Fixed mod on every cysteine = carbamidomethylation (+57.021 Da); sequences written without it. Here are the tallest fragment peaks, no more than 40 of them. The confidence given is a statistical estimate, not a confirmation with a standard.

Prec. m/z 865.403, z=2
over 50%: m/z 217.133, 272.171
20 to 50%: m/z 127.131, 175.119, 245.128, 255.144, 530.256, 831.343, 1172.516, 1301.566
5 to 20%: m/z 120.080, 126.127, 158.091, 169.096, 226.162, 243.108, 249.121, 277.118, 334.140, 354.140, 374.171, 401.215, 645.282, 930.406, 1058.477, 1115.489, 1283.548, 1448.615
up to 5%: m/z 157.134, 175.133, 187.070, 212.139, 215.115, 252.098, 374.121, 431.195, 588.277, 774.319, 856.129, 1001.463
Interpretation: IAPFEGGGAVGEDEEPR
P(correct): 99%
Modifications: none
Molecular formula: C74H112N20O28
Intensity explained: 87%
Bonds covered: 14 of 16
Protein: Biotin-dependent acyl-coenzyme A carboxylase alpha3 subunit (KCV87_23990, A0AA45L456)
Organism: Actinosynnema pretiosum
Observed mass: 1728.791 Da
Specificity: one end was not made by the enzyme
Residues whose order the peaks leave open: I1-P3
Ion assignments:
F immonium	120.080
a2	157.134
y1-NH3	158.091
int. AP	169.096
y1	175.119
int. EG	187.070
int. PF-CO	217.133
int. GGGA	243.108
int. PF	245.128
int. FE-CO	249.121
y2-NH3	255.144
y2	272.171
int. FE	277.118
int. FEG	334.140
int. EDE	374.121
int. PFE	374.171
y3	401.215
y4	530.256
y5	645.282
y6	774.319
y7	831.343
y8	930.406
y9	1001.463
y10	1058.477
y11	1115.489
y12	1172.516
y13-H2O	1283.548
y13	1301.566
y14	1448.615

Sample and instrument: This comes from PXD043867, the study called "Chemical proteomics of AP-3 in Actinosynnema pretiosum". Sample from Actinosynnema pretiosum. Sample conditions: strain: ATCC 31280; material: mycelium cell lysate; genotype: wild type; extract: photoaffinity probe pull-down, streptavidin enrichment; tmt mix: dead-YNE control probe (126) and QG-YNE AP-3 probe (127). The digesting enzyme was trypsin. How were the spectra acquired? On Orbitrap Fusion Lumos, using HCD.